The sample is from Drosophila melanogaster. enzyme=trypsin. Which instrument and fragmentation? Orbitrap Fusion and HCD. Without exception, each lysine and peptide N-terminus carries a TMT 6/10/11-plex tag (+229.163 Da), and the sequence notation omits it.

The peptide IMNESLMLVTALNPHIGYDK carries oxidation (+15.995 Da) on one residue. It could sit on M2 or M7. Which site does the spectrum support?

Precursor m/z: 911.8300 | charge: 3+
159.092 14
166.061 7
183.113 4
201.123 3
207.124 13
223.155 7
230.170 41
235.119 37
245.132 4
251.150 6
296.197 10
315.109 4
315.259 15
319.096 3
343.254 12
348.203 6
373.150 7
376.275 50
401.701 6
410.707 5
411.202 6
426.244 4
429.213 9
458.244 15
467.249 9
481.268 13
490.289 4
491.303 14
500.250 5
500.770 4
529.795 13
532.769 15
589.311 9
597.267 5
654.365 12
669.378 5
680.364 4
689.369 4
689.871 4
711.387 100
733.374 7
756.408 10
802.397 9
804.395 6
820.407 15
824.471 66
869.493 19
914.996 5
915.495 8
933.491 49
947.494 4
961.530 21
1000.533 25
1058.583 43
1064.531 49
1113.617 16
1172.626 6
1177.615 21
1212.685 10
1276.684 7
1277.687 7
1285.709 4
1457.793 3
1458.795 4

Modification at M2 explains b4 at 733.374, b5 at 820.407 and b6 at 933.491; modification at M7 does not. So it is M2: IM[Oxidation]NESLMLVTALNPHIGYDK.

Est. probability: 0.99
Ion assignments: 376.275 (y1), 491.303 (y2), 654.365 (y3), 711.387 (y4), 824.471 (y5), 961.530 (y6), 481.268 (y6 2+), 1058.583 (y7), 529.795 (y7 2+), 1172.626 (y8), 1285.709 (y9), 1457.793 (y11), 343.254 (b1), 490.289 (b2), 733.374 (b4), 820.407 (b5), 933.491 (b6), 1064.531 (b7), 1177.615 (b8), 1276.684 (b9), 669.378 (b4-CH4SO), 756.408 (b5-CH4SO), 802.397 (b5-H2O), 869.493 (b6-CH4SO), 1000.533 (b7-CH4SO), 1113.617 (b8-CH4SO), 1212.685 (b9-CH4SO), 315.259 (a1), 183.113 (internal-SL-H2O), 201.123 (internal-SL), 207.124 (internal-PH-CO), 223.155 (internal-HI-CO), 235.119 (internal-PH), 245.132 (internal-LM), 251.150 (internal-HI), 348.203 (internal-PHI), 230.170 (tag ion), 1277.687 (b9 13C), 1458.795 (y11 13C)